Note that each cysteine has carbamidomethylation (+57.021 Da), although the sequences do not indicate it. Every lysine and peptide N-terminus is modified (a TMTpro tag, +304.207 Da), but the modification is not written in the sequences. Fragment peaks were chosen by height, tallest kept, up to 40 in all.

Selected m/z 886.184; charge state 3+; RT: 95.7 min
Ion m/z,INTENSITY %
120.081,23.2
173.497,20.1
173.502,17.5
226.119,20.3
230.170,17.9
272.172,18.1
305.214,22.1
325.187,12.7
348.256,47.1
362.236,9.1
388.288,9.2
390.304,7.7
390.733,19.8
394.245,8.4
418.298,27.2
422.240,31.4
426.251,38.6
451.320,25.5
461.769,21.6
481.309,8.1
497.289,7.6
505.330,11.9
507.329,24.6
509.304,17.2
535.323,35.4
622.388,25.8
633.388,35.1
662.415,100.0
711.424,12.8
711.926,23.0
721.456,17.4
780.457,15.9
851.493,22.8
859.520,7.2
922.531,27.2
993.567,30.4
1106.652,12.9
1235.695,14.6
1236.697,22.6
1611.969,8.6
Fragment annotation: {"451.32": "y1 +K", "662.42": "y3 +PN", "711.42": "y10++", "418.30": "b1 +L", "505.33": "b2 +S", "633.39": "b3 +Q", "780.46": "b4 +F", "851.49": "b5 +A", "922.53": "b6 +A", "993.57": "b7 +A", "1106.65": "b8 +L", "1235.70": "b9 +E", "390.30": "a1", "226.12": "internal-PQ", "325.19": "internal-PLN", "422.24": "internal-PPLN", "535.32": "internal-PPLNL", "120.08": "imm(F)", "305.21": "tag ion"}
Possible identities:
1. LSQFAAALEPPLNLPQPNK | 0.99
Mods: only the fixed ones
Calculated mass: 2655.5245 Da
Explained intensity: 56%
Cleavages seen: 11 of 18
Order taken from the database: P10-Q16, P17-N18

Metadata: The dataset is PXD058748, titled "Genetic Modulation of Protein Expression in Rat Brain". The sample analysed here came from Rattus norvegicus. Conditions of this sample: material: whole brain. Peptides were generated by digestion with trypsin. MS/MS on Orbitrap Fusion, fragmentation by HCD.